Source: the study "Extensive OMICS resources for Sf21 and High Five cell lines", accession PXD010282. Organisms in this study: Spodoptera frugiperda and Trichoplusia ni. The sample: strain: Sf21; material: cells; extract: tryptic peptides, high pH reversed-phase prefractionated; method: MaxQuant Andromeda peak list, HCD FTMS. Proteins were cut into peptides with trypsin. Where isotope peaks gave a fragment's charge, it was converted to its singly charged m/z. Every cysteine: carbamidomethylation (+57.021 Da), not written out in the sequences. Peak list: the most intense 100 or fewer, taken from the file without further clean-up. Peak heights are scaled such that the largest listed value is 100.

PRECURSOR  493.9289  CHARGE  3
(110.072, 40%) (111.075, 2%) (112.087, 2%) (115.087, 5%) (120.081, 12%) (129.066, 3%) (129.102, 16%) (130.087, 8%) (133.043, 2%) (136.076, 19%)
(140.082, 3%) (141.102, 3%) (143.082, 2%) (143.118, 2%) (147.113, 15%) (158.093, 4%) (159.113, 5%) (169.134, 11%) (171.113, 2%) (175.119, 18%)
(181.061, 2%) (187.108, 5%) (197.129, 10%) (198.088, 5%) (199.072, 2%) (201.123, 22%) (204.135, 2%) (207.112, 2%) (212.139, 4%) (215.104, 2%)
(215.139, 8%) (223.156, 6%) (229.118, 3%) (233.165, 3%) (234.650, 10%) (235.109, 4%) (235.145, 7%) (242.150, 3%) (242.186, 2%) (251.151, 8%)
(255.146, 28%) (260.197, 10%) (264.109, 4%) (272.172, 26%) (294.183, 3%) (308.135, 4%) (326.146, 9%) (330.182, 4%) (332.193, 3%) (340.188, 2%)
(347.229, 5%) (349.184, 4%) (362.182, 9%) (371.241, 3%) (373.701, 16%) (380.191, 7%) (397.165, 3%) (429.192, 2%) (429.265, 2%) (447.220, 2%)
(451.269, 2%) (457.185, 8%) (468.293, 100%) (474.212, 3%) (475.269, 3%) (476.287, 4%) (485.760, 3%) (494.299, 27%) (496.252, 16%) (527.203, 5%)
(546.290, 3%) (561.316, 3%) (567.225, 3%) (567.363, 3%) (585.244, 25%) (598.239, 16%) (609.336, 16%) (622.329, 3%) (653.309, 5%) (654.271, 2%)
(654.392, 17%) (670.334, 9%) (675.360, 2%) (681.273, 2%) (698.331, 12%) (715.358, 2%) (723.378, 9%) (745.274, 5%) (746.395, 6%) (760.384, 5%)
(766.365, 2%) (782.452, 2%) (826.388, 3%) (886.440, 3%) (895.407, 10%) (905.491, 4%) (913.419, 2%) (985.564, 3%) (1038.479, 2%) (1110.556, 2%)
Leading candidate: TSHMQIQSVPVPR
Estimated probability: 99%
PTMs: none; Explained intensity: 49%; Bond coverage: 10 of 12; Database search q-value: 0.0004; Residues whose order the peaks leave open: T1-H3
What each peak is: 110.072 (H immonium), 111.075 (H immonium M+1), 112.087 (R-NH3 immonium), 158.093 (y_1-NH3), 159.113 (int(SV-CO)), 169.134 (int(VP-CO)), 175.119 (y_1), 187.108 (int(SV)), 197.129 (int(VP)), 234.650 (y_4++), 242.150 (int(QI)), 255.146 (y_2-NH3), 272.172 (y_2), 294.183 (int(PVP)), 308.135 (b_3-H2O), 326.146 (b_3), 371.241 (y_3), 397.165 (int(HMQ)), 429.192 (a_4), 451.269 (y_4-NH3), 457.185 (b_4), 468.293 (y_4), 567.363 (y_5), 585.244 (b_5), 654.392 (y_6), 670.334 (a_6), 698.331 (b_6), 782.452 (y_7), 826.388 (b_7), 895.407 (b_8-H2O), 913.419 (b_8)